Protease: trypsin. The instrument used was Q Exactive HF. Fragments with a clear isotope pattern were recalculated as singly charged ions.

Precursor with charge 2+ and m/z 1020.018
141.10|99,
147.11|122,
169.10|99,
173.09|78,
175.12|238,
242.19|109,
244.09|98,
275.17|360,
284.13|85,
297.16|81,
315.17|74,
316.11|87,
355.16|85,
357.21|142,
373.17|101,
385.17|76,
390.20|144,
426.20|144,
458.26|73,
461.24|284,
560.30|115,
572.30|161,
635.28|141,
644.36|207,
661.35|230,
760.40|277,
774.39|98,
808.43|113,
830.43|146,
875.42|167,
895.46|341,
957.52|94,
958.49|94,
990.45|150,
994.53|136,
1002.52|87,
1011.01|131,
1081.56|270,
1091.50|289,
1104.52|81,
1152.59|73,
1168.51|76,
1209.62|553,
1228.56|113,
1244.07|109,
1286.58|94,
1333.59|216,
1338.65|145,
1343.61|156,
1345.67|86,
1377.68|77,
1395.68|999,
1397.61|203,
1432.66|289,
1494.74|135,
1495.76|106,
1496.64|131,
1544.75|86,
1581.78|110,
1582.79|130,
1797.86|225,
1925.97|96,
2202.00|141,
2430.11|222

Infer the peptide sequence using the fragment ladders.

Precursor: m/z 1020.018; charge: 2+; neutral mass: 2038.021 Da.

With water plus a proton (19.018) as the starting point, the y ladder from the C-terminus reads:
y1 147.11: +128.09 = K
y 275.17: +128.06 = a gap that could be Q, or A + G
y 390.20: +115.03 = D
y 461.24: +71.04 = A
y 560.30: +99.06 = V
y 661.35: +101.05 = T
y 808.43: +147.08 = F
y 895.46: +87.03 = S
y 994.53: +99.07 = V
y 1081.56: +87.03 = S
y 1152.59: +71.03 = A
y 1209.62: +57.03 = G
y 1338.65: +129.03 = E
y 1395.68: +57.03 = G
y 1494.74: +99.06 = V
y 1581.78: +87.04 = S
y 1797.86: +216.08 = a gap that could be D + T, or E + S
y 1925.97: +128.11 = K
Mass difference, last y ion to MH+: 113.06 = L/I

b ladder, starting at 1.007 for a proton, read from the N-terminus:
b2 242.19: +241.18 = a gap that could be K + L/I
b3 357.21: +115.02 = D
b4 458.26: +101.05 = T
b6 644.36: +186.10 = a gap that could be S + V
b 830.43: +186.07 = a gap that could be W, or A + D, or E + G
b 958.49: +128.06 = a gap that could be Q, or A + G

So far the sequence reads LKDTSVGEGASVSFTVAD<128.06>K, with masses in place of the unread parts. L = Leu or Ile.

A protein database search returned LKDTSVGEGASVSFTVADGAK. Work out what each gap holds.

The gap of 128.06 is GA, calculated 128.059.
Peptide mass: 2038.022 Da (calculated).

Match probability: 99%
Annotation:
m/z 1395.68: y15+
m/z 1209.62: y13+
m/z 275.17: y3+
m/z 895.46: y9+
m/z 461.24: y5+
m/z 1081.56: y11+
m/z 661.35: y7+
m/z 1797.86: y19+
m/z 644.36: b6+
m/z 830.43: b8+
m/z 1338.65: y14+
m/z 390.20: y4+
m/z 357.21: b3+
m/z 994.53: y10+
m/z 1494.74: y16+
m/z 1011.01: p-H2O++
m/z 1582.79: y17+ 13C
m/z 147.11: y1+
m/z 560.30: y6+
m/z 808.43: y8+
m/z 1581.78: y17+
m/z 242.19: b2+
m/z 373.17: y4-NH3+
m/z 244.09: internal-GEG
m/z 1925.97: y20+
m/z 958.49: b10+
m/z 1377.68: y15-H2O+
m/z 315.17: internal-GASV
m/z 1152.59: y12+
m/z 458.26: b4+